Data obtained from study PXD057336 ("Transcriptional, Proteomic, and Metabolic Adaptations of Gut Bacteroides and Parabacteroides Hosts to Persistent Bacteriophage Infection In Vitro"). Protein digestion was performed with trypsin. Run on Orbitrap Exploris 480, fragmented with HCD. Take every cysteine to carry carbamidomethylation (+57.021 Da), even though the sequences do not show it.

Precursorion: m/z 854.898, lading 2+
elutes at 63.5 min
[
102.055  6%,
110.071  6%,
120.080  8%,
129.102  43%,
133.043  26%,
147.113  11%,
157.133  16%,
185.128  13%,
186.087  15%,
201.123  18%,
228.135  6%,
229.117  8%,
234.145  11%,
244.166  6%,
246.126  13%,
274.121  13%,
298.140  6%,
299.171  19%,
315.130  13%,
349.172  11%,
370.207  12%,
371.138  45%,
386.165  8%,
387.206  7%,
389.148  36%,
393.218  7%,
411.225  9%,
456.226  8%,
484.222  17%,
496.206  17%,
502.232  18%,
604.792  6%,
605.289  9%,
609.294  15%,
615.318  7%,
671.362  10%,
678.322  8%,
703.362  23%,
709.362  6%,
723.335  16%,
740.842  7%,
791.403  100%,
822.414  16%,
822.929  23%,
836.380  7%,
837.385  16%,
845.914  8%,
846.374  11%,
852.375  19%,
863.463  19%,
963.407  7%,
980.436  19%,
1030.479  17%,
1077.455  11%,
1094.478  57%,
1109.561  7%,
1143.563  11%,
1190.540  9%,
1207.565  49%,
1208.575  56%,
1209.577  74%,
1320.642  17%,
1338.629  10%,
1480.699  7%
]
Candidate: EVCLLNQENIM[Oxidation]DSK
Match confidence: 99%
Alternative assignments: n/a
Modified residues: oxidation on M11
Molecular formula: C69H117N19O27S2
Theoretical neutral mass: 1707.7808 Da
Precursor neutral mass: 1707.781 Da
Order taken from the database: E1-V2
Interpreted peaks:
* 1209.577 = y10 13C2
* 1094.478 = y9
* 1208.575 = y10 13C
* 1207.565 = y10
* 371.138 = b3-H2O
* 129.102 = y1-H2O
* 389.148 = b3
* 133.043 = imm(C(cam))
* 980.436 = y8
* 852.375 = y7
* 502.232 = b4
* 201.123 = a2
* 496.206 = y4
* 484.222 = b4-H2O
* 1030.479 = y9-CH4SO
* 1320.642 = y11
* 723.335 = y6
* 609.294 = y5
* 234.145 = y2
* 1143.563 = y10-CH4SO
* 147.113 = y1
* 1077.455 = y9-NH3
* 349.172 = y3
* 1190.540 = y10-NH3
* 229.117 = b2
* 615.318 = b5
* 963.407 = y8-NH3
* 740.842 = y12^2
* 387.206 = int(CLL)
* 102.055 = a1